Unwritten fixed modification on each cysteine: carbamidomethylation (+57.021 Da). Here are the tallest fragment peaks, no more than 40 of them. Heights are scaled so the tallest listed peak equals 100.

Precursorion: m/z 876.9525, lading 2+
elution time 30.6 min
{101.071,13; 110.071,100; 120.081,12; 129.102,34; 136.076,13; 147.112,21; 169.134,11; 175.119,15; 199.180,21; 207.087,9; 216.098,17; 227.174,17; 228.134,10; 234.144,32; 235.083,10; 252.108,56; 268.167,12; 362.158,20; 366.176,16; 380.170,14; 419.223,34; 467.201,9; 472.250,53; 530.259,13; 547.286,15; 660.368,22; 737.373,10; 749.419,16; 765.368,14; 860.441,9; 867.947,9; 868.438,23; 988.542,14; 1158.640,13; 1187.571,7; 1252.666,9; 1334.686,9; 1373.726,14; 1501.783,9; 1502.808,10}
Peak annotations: 147.112 y1 +K, 234.144 y2 +S, 419.223 y4 +GQ, 547.286 y5 +Q, 660.368 y6 +L, 988.542 y9 +LSQ, 1158.640 y11 +GL, 1373.726 y13 +SQ, 1501.783 y14 +Q, 252.108 b2 +HN, 380.170 b3 +Q, 467.201 b4 +S, 765.368 b7 +QGL, 1334.686 b12, 129.102 y1-H2O, 530.259 y5-NH3, 235.083 b2-NH3, 362.158 b3-H2O, 860.441 b8-H2O, 867.947 precursor-H2O^2, 868.438 precursor-NH3^2, 199.180 int. LL-CO, 216.098 int. QS, 227.174 int. LL, 101.071 imm. Q, 110.071 imm. H
Top hit: HNQSQGLLSQLQGQSK
Est. probability: 99%
Mods: none; Monoisotopic mass: 1751.8915 Da; Bonds covered: 10 of 15; Residues whose order the peaks leave open: H1-N2, G6-L7, L8-Q10, G13-Q14

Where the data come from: Sample source (organism): Homo sapiens. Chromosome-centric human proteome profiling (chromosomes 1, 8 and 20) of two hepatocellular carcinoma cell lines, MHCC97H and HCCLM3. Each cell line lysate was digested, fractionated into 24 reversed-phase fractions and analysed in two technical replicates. For these spectra the fragmentation method was HCD.